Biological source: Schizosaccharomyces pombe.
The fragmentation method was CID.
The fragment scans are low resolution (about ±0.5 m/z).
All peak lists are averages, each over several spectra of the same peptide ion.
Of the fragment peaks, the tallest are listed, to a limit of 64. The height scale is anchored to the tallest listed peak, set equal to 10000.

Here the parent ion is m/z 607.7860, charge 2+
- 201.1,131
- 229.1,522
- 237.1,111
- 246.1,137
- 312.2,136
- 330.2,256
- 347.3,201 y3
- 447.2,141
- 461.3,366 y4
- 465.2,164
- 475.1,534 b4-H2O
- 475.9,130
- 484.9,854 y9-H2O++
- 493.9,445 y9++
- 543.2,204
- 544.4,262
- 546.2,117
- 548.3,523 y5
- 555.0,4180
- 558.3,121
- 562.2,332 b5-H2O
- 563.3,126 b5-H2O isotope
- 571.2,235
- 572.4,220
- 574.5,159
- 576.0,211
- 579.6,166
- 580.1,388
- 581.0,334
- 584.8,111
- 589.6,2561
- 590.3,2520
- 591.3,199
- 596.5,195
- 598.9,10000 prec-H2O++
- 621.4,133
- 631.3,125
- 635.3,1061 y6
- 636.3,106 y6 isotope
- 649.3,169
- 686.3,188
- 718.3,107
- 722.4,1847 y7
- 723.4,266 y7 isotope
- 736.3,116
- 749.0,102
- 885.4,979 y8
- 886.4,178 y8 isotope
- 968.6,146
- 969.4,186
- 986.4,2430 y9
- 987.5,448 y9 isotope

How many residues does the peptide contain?
Number of residues: 11.

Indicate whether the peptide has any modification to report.
No, none to report.

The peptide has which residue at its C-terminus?
R, arginine.

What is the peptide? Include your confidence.
  VETYSSSNTAR (high, 99%)

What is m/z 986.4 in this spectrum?
The m/z 986.4 peak is y9, meaning the last 9 residues (TYSSSNTAR), charge 1+.

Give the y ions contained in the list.
y3, y4, y5, y6, y7, y8 and y9.

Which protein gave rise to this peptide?
U1 snRNP-associated protein usp108 (usp108, Q09848), residues 66 to 76.